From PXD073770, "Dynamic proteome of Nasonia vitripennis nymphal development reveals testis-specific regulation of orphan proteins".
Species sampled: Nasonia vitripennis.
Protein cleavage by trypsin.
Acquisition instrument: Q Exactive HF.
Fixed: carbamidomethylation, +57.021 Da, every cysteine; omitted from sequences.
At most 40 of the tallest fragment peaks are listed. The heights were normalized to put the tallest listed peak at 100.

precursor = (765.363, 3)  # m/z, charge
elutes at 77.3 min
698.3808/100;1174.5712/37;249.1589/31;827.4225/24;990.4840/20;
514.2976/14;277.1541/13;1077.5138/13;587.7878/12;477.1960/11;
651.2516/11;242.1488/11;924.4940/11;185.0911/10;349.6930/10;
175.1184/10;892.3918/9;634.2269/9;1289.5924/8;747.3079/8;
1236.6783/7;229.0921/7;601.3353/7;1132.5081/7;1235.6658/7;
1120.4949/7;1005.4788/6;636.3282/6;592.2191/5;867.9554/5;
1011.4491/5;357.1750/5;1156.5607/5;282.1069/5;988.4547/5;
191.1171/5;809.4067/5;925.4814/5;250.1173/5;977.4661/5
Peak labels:
175.1184: y1 +R
514.2976: y4 +PIE
698.3808: y6 +PS
349.6930: y6++
827.4225: y7 +E
990.4840: y8 +Y
1077.5138: y9 +S
1174.5712: y10 +P
587.7878: y10++
1289.5924: y11 +D
229.0921: b3 +NGG
651.2516: b6 +YCV
892.3918: b8 +LQ
1005.4788: b9 +I
1120.4949: b10 +D
809.4067: y7-H2O
1156.5607: y10-H2O
634.2269: b6-NH3
747.3079: b7-NH3
988.4547: b9-NH3
185.0911: internal-PS
242.1488: internal-LQ
357.1750: internal-QID
477.1960: internal-PSYE
Top candidate: NGGYCVLQIDPSYEPSPIER, probability 99%
Formula: C100H152N26O34S
Calculated monoisotopic mass: 2293.0685 Da
Protein match: Bifunctional purine biosynthesis protein ATIC (100116524, A0A7M7IVY6)
Taxon: Nasonia vitripennis